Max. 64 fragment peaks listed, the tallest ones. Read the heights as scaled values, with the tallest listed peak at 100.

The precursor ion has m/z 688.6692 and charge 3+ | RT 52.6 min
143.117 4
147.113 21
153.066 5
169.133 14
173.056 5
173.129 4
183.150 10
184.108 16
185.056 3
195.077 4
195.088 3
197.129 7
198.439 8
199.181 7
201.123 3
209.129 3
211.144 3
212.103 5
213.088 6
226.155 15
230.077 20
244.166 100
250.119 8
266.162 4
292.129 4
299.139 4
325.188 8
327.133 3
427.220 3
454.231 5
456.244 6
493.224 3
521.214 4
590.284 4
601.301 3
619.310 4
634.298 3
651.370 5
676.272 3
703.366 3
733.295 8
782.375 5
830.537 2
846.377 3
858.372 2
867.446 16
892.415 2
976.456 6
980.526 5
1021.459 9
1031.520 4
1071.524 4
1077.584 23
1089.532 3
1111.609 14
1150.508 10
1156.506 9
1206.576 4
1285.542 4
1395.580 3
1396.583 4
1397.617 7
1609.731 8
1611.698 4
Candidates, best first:
1. NPPVQEFYLGHYYPDPK [almost certain, 99%]
Mods: none
Mass error: +3.3 ppm
Explained intensity: 42%
Backbone bonds with an ion: 8 of 16
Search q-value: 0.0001
Order not fixed by the main ion series: N1-P2, P3-Y8, G10-H11, P14-D15
Identified fragments: y1 = 147.113, a2 = 184.108, b2-NH3 = 195.077, b2 = 212.103, y2-H2O = 226.155, y2 = 244.166, b3-NH3 = 292.129, int. PVQ = 325.188, int. PVQE = 454.231, y4 = 456.244, int. GHYY = 521.214, y5-H2O = 601.301, y5 = 619.310, y6 = 782.375, y8 = 976.456, b9-NH3 = 1071.524, y9 = 1089.532

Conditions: Species of origin: Schistosoma mansoni. Conditions of this sample: material: esophageal fragment; time: adult, 45 days after mouse infection. The sample was digested using trypsin.